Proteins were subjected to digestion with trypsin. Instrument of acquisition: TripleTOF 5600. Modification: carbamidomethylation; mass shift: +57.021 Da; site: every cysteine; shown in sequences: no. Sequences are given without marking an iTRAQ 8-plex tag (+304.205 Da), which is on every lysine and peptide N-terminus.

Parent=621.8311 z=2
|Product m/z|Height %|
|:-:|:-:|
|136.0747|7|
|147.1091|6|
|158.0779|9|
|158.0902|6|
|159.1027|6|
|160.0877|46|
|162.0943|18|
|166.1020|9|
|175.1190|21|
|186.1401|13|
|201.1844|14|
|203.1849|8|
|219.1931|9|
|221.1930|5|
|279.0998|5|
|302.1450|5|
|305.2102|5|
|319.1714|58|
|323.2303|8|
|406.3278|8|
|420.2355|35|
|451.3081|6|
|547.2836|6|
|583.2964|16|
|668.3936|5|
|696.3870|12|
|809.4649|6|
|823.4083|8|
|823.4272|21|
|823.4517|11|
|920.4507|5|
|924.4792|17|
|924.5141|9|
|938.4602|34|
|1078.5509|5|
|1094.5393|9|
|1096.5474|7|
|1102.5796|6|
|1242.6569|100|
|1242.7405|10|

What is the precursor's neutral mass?
1241.648 Da, where the mass equals 2 times (m/z − 1.00728).

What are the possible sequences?
DYLIDGSR
Estimated probability: 0.99
Close rivals: -

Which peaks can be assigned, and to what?
136.07 Y immonium, 158.09 y1-NH3, 175.12 y1, 302.15 y3-NH3, 305.21 cleaved tag, 319.17 y3, 420.24 b1, 547.28 y5, 583.30 b2, 668.39 a3, 696.39 b3, 809.46 b4, 823.43 y7, 924.51 b5, 1242.66 precursor

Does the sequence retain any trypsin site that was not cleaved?
The peptide contains none.

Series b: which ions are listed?
b1, b2, b3, b4 and b5.

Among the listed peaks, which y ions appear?
y1, y3, y5 and y7.